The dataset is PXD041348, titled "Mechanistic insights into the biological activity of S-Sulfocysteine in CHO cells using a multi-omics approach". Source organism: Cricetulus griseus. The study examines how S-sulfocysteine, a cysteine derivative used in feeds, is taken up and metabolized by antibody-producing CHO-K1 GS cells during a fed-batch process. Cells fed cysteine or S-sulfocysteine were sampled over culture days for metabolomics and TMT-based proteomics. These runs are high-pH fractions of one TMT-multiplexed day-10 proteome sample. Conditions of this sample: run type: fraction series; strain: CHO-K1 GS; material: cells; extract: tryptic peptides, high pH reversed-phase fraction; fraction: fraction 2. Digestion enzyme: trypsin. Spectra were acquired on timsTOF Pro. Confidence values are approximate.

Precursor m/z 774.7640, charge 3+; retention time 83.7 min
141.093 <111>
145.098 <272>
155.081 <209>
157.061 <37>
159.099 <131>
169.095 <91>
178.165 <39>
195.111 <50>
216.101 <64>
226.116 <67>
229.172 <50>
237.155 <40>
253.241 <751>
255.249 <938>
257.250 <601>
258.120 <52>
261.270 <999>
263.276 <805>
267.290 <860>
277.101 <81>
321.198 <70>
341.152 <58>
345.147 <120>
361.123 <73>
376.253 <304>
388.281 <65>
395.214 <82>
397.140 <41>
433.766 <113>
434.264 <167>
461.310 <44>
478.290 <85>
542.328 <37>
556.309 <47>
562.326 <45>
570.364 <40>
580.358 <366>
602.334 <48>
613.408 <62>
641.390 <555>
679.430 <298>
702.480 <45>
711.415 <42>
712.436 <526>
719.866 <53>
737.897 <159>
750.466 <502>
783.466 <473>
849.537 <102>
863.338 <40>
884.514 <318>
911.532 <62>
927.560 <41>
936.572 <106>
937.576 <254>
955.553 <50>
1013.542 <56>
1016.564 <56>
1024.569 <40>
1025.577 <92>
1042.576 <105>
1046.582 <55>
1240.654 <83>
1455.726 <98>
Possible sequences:
1) [TMTpro]-APPAAATASSEQSVAVK[TMTpro]E [99%]
Elemental formula: C88[13C]14H170N22[15N]4O34 | Bonds covered: 13 of 17 | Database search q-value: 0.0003 | Neutral mass: 2321.270 Da
Ions assigned: [(376.253, "b1"), (570.364, "b3"), (580.358, "y2"), (641.390, "b4"), (679.430, "y3"), (702.480, "internal-VAVK[TMTpro]"), (712.436, "b5"), (750.466, "y4"), (783.466, "b6"), (849.537, "y5"), (884.514, "b7"), (927.560, "a8"), (936.572, "y6"), (955.553, "b8"), (1024.569, "b9-H2O"), (1042.576, "b9"), (1240.654, "b11-H2O"), (1455.726, "b13-H2O")]